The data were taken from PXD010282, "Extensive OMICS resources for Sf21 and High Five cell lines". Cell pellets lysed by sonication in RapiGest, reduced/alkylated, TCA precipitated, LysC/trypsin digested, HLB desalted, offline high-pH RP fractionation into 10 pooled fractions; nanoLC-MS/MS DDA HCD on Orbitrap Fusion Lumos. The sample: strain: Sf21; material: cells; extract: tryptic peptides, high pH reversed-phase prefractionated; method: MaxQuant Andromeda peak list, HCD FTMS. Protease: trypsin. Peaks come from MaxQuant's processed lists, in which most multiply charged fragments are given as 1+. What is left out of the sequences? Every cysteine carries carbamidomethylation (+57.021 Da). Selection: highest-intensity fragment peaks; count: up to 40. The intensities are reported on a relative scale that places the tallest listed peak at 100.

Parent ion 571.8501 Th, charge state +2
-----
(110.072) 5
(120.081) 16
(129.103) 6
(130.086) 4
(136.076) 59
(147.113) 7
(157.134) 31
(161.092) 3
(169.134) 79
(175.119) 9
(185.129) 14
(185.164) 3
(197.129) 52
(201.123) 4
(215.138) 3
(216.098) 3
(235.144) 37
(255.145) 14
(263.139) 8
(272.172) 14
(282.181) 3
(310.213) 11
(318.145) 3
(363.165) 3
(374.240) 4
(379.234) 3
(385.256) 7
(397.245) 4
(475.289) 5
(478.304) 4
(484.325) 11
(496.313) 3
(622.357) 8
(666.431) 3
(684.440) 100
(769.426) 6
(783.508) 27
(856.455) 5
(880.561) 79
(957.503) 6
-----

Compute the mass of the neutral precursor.
Take the m/z, subtract 1.00728, multiply what remains by 2, and you get 1141.686 Da.

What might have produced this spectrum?
VYPVLSVIPR
Chance of being right: 99%

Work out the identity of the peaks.
m/z 175.119: y1
m/z 272.172: y2
m/z 385.256: y3
m/z 484.325: y4
m/z 684.440: y6
m/z 783.508: y7
m/z 880.561: y8
m/z 263.139: b2
m/z 255.145: y2-NH3
m/z 666.431: y6-H2O
m/z 235.144: a2
m/z 169.134: internal-PV-CO
m/z 197.129: internal-PV
m/z 201.123: internal-LS
m/z 310.213: internal-PVL
m/z 397.245: internal-PVLS
m/z 496.313: internal-PVLSV
m/z 136.076: imm Y